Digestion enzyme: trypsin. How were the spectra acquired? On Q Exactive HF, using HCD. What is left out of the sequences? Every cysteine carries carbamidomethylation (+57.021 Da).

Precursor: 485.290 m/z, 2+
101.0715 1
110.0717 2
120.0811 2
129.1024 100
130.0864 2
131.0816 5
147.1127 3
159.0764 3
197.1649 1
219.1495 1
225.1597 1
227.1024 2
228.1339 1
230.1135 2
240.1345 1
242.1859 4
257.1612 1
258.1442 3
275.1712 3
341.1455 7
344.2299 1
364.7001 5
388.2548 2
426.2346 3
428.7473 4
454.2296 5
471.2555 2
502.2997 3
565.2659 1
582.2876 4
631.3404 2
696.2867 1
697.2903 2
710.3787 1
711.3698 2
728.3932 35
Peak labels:
* 147.1127 = y1 +K
* 275.1712 = y2 +Q
* 388.2548 = y3 +L
* 502.2997 = y4 +N
* 631.3404 = y5 +E
* 728.3932 = y6 +P
* 364.7001 = y6^2+
* 428.7473 = y7^2+ +K
* 242.1859 = b2 +IK
* 129.1024 = y1-H2O
* 130.0864 = y1-NH3
* 257.1612 = y2-H2O
* 258.1442 = y2-NH3
* 710.3787 = y6-H2O
* 711.3698 = y6-NH3
* 225.1597 = b2-NH3
* 341.1455 = int. PEN
* 454.2296 = int. PENL
* 582.2876 = int. PENLQ
* 101.0715 = immonium Q
Candidate: IKPENLQK
How sure: almost certain, 99%
Not ruled out: none
Mods: none
Elemental formula: C43H76N12O13
Theoretical neutral mass: 968.5655 Da
Share of listed intensity explained: 86%
Bonds covered: 7 of 7
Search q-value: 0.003